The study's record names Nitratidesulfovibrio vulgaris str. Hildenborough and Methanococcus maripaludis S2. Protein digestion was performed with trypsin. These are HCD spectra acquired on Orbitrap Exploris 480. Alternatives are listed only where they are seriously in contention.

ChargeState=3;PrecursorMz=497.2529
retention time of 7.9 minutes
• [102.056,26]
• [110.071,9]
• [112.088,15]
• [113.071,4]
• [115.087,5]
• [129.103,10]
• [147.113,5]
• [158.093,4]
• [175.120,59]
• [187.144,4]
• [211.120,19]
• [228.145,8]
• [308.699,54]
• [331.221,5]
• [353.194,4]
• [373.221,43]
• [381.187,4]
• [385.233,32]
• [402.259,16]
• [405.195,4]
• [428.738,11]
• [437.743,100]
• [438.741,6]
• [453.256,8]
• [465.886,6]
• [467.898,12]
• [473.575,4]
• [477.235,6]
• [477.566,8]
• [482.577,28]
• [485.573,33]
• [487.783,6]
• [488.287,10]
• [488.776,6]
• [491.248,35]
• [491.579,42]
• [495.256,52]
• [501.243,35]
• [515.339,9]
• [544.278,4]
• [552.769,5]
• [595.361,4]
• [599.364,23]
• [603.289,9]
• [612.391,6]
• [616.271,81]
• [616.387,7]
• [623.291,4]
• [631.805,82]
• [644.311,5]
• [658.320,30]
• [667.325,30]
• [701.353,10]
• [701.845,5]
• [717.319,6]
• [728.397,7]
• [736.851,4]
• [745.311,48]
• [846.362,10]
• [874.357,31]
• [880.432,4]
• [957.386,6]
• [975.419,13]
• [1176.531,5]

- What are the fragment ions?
  y1 +R: 175.120
y2 +R: 331.221
y3 +A: 402.259
y4 +I: 515.339
y5 +T: 616.387
y5²⁺: 308.699
y6²⁺ +E: 373.221
y7²⁺ +E: 437.743
y8²⁺ +D: 495.256
y9²⁺ +D: 552.769
y10²⁺ +T: 603.289
y11²⁺ +G: 631.805
y12³⁺ +R: 473.575
b2 +AR: 228.145
b5 +GTD: 501.243
b6 +D: 616.271
b7 +E: 745.311
b8 +E: 874.357
b12²⁺: 658.320
y1-NH3: 158.093
y3-NH3: 385.233
y5-NH3: 599.364
y7-H2O²⁺: 428.738
y11-NH3²⁺: 623.291
b2-NH3: 211.120
b9-H2O: 957.386
a7: 717.319
a8: 846.362
precursor-H2O³⁺: 491.248
precursor-NH3³⁺: 491.579
immonium E: 102.056
immonium R-NH3: 112.088

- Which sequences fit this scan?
  ARGTDDEETIARR
P(correct): 99%